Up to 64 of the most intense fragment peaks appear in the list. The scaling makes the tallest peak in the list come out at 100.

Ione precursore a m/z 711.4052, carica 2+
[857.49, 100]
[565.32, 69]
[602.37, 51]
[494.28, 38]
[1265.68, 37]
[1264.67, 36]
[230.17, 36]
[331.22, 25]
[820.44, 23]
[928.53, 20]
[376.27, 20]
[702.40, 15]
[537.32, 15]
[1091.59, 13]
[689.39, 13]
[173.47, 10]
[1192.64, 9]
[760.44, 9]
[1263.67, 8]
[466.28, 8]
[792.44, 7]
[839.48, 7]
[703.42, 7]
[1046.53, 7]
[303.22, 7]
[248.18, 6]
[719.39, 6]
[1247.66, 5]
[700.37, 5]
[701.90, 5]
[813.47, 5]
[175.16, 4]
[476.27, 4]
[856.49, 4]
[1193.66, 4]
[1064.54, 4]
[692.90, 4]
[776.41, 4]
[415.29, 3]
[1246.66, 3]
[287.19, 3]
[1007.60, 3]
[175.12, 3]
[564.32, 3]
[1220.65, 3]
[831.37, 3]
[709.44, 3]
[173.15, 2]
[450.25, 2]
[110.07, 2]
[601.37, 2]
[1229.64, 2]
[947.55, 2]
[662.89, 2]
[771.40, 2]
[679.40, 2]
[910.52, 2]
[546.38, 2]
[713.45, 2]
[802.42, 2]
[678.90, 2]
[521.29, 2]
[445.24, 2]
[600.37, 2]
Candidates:
1. [TMT6plex]-TYAPGTPEK[TMT6plex] | confident
Monoisotopic mass: 1420.7968 Da | Protein match: Cholesterol oxidase (CTHT_0027980, G0S7F7) | Taxon: Chaetomium thermophilum
Peak annotations:
whole tag	230.17
a1	303.22
b1	331.22
y1	376.27
a2	466.28
b2-H2O	476.27
b2	494.28
a3	537.32
b3	565.32
y3	602.37
precursor-H2O++	702.40
y4	703.42
b5	719.39
y5	760.44
a6	792.44
b6-H2O	802.42
b6	820.44
y6-H2O	839.48
y6	857.49
y7-H2O	910.52
y7	928.53
b8	1046.53
y8	1091.59

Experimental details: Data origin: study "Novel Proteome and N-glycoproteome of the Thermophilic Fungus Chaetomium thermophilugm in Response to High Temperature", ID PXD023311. Sample from Thermochaetoides thermophila. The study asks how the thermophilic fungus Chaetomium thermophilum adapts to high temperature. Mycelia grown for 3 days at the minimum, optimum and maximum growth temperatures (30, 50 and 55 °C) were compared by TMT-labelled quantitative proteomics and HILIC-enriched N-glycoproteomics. Sample conditions: strain: CGMCC 3.17990; material: mycelium; medium: CCM medium; time: 3 days growth; temperature: 30, 50 and 55 °C mixed in one TMT set; fraction: 18. Digestion: trypsin. The measurements used Q Exactive Plus as the mass spectrometer and HCD for fragmentation.